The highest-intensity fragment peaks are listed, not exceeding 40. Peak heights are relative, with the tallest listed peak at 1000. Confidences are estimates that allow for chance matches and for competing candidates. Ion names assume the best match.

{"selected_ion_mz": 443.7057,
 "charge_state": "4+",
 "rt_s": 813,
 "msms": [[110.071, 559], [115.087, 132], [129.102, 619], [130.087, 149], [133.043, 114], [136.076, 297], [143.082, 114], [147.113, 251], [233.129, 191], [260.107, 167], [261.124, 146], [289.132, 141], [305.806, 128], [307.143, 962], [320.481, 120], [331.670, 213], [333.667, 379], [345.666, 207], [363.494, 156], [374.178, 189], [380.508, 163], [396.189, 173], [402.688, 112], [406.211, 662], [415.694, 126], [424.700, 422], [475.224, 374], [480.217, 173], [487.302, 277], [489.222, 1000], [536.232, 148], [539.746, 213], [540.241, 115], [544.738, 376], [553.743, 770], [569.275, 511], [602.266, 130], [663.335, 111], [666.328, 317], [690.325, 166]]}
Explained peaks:
- imm H, 110.071
- y1-H2O, 129.102
- y1-NH3, 130.087
- imm C(cam), 133.043
- imm Y, 136.076
- y1, 147.113
- internal PY-CO, 233.129
- internal VC(+57.02), 260.107
- internal PY, 261.124
- y2-H2O, 289.132
- y2, 307.143
- y5^2+, 333.667
- b5^2+, 345.666
- b6^2+, 396.189
- y3, 406.211
- b7-H2O^2+, 415.694
- b7^2+, 424.700
- b8-H2O^2+, 480.217
- b8^2+, 489.222
- b9-H2O^2+, 544.738
- b9^2+, 553.743
- y4, 569.275
- b10^2+, 602.266
- y5, 666.328
- b5, 690.325
Possible identities:
  HQRMHTGEEPYVC(+57.02)K | 99%
Molecular formula: C74H114N24O23S2
Calculated monoisotopic mass: 1770.7930 Da
Precursor error: +0.4 ppm
Intensity explained: 78%
Bond coverage: 9 of 13

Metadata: Recorded for this sample: run type: standard. MS/MS fragmentation: HCD. The sample consists of synthetic peptides.